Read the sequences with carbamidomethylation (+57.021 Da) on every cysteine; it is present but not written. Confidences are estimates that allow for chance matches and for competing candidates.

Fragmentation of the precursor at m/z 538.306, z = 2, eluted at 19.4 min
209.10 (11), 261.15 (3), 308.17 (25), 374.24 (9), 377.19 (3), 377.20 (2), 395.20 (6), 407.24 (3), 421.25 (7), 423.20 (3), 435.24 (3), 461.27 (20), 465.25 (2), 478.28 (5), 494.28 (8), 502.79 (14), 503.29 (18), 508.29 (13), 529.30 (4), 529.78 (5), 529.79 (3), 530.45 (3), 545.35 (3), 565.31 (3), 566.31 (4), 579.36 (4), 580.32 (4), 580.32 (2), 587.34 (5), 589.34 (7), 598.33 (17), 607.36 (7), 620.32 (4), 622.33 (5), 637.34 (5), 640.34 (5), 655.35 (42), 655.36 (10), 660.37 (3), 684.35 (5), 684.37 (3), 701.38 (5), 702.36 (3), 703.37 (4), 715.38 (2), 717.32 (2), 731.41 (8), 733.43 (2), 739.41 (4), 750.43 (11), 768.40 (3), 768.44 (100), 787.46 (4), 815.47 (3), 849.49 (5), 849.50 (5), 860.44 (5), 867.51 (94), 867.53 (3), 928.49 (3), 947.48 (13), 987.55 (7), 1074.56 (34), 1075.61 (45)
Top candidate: AHVLGHSLGGK
ID confidence: firm
Elemental formula: C47H78N16O13; Calculated mass: 1074.5934 Da; Intensity explained: 61%; Bonds covered: 9 of 10; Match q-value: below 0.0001; Neutral mass: 1074.597 Da
Peak assignments: 261.15 y3 | 374.24 y4 | 461.27 y5 | 598.33 y6 | 655.35 y7 | 768.44 y8 | 867.51 y9 | 502.79 y10++ | 209.10 b2 | 308.17 b3 | 421.25 b4 | 478.28 b5 | 702.36 b7 | 465.25 b10++ | 580.32 y6-H2O | 637.34 y7-H2O | 750.43 y8-H2O | 849.49 y9-H2O | 987.55 y10-NH3 | 494.28 y10-NH3++ | 684.35 b7-H2O | 529.30 p-H2O++ | 529.79 p-NH3++ | 395.20 int(LGHS)

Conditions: Derived from Chryseobacterium nematophagum. The sample: material: culture supernatant (secreted proteins); time: overnight culture; extract: TCA precipitation. Digestion: trypsin. Instrument for these spectra: timsTOF HT.